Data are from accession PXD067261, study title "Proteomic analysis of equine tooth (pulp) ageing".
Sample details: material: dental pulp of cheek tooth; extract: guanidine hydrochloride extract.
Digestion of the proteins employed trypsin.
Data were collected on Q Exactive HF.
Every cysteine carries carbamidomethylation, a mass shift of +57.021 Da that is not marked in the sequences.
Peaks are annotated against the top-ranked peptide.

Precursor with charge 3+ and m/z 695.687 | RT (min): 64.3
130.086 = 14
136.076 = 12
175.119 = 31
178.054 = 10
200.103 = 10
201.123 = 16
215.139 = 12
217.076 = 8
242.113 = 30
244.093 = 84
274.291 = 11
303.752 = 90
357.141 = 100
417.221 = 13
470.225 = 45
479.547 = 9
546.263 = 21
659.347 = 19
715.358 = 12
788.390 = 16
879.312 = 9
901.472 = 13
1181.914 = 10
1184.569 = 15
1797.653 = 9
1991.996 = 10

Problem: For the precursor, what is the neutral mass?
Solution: Taking the proton mass 1.00728 off the m/z and then multiplying by 3 gives 2084.039 Da.

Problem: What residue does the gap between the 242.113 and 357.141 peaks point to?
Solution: Between the peaks lies a gap of 115.028, matching aspartate (D), for which the residue mass is 115.027.

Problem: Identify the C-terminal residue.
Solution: R (arginine).

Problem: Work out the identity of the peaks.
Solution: 175.119 y1, 417.221 y4, 546.263 y5, 659.347 y6, 788.390 y7, 901.472 y8, 242.113 b2, 357.141 b3, 470.225 b4, 1184.569 b10, 244.093 int QD

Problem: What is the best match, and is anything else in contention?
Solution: (ac)-AQDLILGRCDLELEANGR
Assignment confidence: 0.99

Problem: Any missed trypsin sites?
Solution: Missed after R8; count 1.